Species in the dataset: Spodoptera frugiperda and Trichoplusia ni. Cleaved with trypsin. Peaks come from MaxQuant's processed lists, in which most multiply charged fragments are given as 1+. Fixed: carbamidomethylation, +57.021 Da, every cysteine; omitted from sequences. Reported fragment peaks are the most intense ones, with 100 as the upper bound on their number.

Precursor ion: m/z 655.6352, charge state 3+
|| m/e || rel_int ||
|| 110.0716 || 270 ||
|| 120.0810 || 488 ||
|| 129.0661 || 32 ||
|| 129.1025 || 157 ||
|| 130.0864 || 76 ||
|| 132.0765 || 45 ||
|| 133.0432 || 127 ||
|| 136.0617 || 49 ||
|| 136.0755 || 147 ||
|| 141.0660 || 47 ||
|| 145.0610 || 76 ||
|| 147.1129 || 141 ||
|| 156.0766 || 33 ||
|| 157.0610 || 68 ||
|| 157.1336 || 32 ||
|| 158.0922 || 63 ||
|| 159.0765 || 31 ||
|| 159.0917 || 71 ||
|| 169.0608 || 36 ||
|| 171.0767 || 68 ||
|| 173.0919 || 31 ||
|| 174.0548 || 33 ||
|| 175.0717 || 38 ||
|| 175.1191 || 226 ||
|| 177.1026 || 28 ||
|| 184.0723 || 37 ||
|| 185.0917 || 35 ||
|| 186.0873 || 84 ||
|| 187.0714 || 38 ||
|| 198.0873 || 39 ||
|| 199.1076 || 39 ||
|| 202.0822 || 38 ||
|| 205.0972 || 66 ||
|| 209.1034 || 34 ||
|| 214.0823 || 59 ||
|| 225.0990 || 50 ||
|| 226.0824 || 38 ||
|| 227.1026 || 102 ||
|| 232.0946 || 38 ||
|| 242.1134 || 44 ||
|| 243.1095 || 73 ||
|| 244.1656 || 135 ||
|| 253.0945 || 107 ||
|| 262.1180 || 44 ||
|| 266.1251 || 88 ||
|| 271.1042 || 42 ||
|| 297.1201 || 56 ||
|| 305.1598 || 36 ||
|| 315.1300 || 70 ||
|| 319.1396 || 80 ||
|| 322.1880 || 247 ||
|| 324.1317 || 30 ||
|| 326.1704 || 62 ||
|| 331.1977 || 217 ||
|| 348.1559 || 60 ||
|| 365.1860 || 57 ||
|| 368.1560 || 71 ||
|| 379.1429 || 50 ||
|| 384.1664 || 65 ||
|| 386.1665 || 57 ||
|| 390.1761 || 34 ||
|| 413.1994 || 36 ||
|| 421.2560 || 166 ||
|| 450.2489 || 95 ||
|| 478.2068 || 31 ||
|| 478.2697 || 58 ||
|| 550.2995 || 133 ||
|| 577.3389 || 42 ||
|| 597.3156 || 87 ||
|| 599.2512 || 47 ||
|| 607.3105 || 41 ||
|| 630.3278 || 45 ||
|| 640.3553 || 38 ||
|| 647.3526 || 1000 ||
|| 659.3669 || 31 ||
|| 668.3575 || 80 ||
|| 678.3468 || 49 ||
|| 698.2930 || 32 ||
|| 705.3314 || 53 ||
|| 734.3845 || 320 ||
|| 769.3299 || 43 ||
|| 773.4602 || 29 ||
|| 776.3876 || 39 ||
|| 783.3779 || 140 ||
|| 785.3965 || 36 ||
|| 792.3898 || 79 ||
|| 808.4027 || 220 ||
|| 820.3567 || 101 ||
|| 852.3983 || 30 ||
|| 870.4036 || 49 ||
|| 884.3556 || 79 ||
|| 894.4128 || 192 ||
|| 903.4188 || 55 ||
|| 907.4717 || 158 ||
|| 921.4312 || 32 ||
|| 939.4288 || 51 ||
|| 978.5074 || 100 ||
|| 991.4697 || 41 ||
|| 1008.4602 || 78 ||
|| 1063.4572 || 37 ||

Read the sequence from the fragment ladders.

The precursor at m/z 655.6352 with charge 3+ has a neutral mass of 1963.884 Da.

y ladder (C-terminus first), start = water + proton (19.018):
y1 175.1191: +156.1013 = R
y3 421.2560: +246.1369 = a gap (could be F + V, in either order)
y4 550.2995: +129.0435 = E
y5 647.3526: +97.0531 = P
y6 734.3845: +87.0319 = S
y7 894.4128: +160.0283 = C(+57.02)
y8 1008.4602: +114.0474 = N
Step from the final y ion to the whole peptide (MH+): 956.43 = a gap (residues unknown)

b series, reading in from the N-terminus, initial value a proton (1.007):
b(n) 322.1880: +321.1807 = a gap (residues unknown)
b(n) 450.2489: +128.0609 = Q
b(n) 597.3156: +147.0667 = F
b(n) 668.3575: +71.0419 = A
b(n) 783.3779: +115.0204 = D
b(n) 870.4036: +87.0257 = S

Between the cleavages of b 870.4036 and y 1008.4602, by the precursor mass: 87.03 = S

From these steps alone: (321.1807 Da)QFADSSNCSPE(246.1369 Da)R.

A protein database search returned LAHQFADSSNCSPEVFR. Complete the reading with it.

- LAH: calculated 321.180, observed 321.1807
- VF: calculated 246.137, observed 246.1369
The peptide's calculated mass is 1963.885 Da.

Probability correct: 99%
Annotation: 647.3526 [y_5]; 120.0810 [immonium F]; 734.3845 [y_6]; 110.0716 [immonium H]; 322.1880 [b_3]; 175.1191 [y_1]; 894.4128 [y_7]; 421.2560 [y_3]; 783.3779 [b_7]; 550.2995 [y_4]; 133.0432 [immonium C(cam)]; 227.1026 [internal PE]; 450.2489 [b_4]; 266.1251 [internal HQ]; 597.3156 [b_5]; 668.3575 [b_6]; 1008.4602 [y_8]; 157.0610 [internal SS-H2O]; 158.0922 [y_1-NH3]; 326.1704 [b_6-NH3^2]; 939.4288 [b_9-H2O]; 870.4036 [b_8]; 630.3278 [y_5-NH3]; 199.1076 [internal PE-CO]; 187.0714 [internal AD]; 202.0822 [internal SN]; 175.0717 [internal SS]; 640.3553 [a_6]; 184.0723 [internal SN-H2O]; 305.1598 [y_2-NH3]; 185.0917 [internal SP]; 209.1034 [internal AH]; 157.1336 [a_2]; 159.0765 [internal AD-CO]; 852.3983 [b_8-H2O]